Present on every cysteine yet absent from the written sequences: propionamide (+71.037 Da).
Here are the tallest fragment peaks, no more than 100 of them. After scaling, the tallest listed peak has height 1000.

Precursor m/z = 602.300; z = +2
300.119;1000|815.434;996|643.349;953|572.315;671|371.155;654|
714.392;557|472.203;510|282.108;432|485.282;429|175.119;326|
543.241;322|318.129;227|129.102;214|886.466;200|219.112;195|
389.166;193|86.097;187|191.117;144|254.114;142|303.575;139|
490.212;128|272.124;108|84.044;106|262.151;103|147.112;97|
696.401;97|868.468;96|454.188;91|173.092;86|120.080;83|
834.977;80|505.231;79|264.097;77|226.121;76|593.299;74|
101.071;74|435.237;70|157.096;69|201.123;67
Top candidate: (+27.99)-TSTATAASPNVR
Conf.: strong
Mods: formylation on the N-terminus; Formula: C48H82N16O20; Theoretical neutral mass: 1202.5891 Da; Explained intensity: 73%; Backbone bonds with an ion: 7 of 11; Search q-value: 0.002; Order not fixed by the main ion series: T1-T3, P9-V11
Assigned peaks: 175.119 (y1 +R) | 485.282 (y4 +PNV) | 572.315 (y5 +S) | 643.349 (y6 +A) | 714.392 (y7 +A) | 815.434 (y8 +T) | 886.466 (y9 +A) | 318.129 (b3 +(+27.99)-TST) | 389.166 (b4 +A) | 490.212 (b5 +T) | 868.468 (y9-H2O) | 300.119 (b3-H2O) | 371.155 (b4-H2O) | 472.203 (b5-H2O) | 543.241 (b6-H2O) | 593.299 (parent-H2O^2) | 173.092 (internal-TA)

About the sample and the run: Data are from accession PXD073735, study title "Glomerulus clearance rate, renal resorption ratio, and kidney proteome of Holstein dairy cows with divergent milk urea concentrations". The analysed material came from Bos taurus. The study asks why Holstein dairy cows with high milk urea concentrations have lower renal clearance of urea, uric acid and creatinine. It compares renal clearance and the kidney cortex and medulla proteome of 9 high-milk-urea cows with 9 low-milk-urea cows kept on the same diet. The sample: strain: German Holstein; material: kidney cortex and medulla; medium: total mixed ration, 15% crude protein. Protease for the digest: trypsin. Which instrument? Q Exactive HF.